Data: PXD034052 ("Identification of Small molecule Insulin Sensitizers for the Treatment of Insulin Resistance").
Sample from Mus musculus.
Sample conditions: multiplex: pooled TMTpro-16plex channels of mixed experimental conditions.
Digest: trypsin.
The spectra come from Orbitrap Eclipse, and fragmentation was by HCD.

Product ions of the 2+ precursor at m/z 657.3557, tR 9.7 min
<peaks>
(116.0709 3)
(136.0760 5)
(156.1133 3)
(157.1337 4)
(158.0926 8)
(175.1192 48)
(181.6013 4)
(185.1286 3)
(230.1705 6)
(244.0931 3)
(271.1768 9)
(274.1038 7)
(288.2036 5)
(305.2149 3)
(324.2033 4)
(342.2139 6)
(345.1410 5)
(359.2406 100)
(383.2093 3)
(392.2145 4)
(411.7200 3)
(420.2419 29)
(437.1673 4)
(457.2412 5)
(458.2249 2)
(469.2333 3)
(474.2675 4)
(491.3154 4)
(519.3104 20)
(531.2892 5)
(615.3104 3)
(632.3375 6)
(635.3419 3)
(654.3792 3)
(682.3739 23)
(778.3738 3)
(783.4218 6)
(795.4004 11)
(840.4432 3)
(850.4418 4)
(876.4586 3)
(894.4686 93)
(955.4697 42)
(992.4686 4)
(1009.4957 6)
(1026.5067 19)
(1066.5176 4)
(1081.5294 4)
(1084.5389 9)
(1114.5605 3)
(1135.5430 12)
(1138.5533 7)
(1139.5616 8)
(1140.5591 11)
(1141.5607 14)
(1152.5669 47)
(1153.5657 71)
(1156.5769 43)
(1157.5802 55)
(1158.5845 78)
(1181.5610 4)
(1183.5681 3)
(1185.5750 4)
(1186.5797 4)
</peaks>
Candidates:
1. (+304.21)-DVYTGDALR [99%]
Modifications: a TMTpro tag on the N-terminus | Calculated mass: 1312.6948 Da | Error: +1.6 ppm | Explained intensity: 53% | Backbone bonds with an ion: 8 of 8 | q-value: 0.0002 | From protein: Proteasome subunit beta type-1 (Psmb1, O09061)
Peaks accounted for: 175.1192 -> y1+ +R, 288.2036 -> y2+ +L, 359.2406 -> y3+ +A, 474.2675 -> y4+ +D, 531.2892 -> y5+ +G, 632.3375 -> y6+ +T, 795.4004 -> y7+ +Y, 894.4686 -> y8+ +V, 420.2419 -> b1+ +(+304.21)-D, 519.3104 -> b2+ +V, 682.3739 -> b3+ +Y, 783.4218 -> b4+ +T, 840.4432 -> b5+ +G, 955.4697 -> b6+ +D, 1026.5067 -> b7+ +A, 158.0926 -> y1-NH3+, 271.1768 -> y2-NH3+, 342.2139 -> y3-NH3+, 457.2412 -> y4-NH3+, 615.3104 -> y6-NH3+, 778.3738 -> y7-NH3+, 876.4586 -> y8-H2O+, 491.3154 -> a2+, 654.3792 -> a3+, 157.1337 -> int AL-CO, 185.1286 -> int AL, 244.0931 -> int GDA, 274.1038 -> int TGD, 345.1410 -> int TGDA, 437.1673 -> int YTGD, 136.0760 -> imm. Y, 305.2149 -> intact tag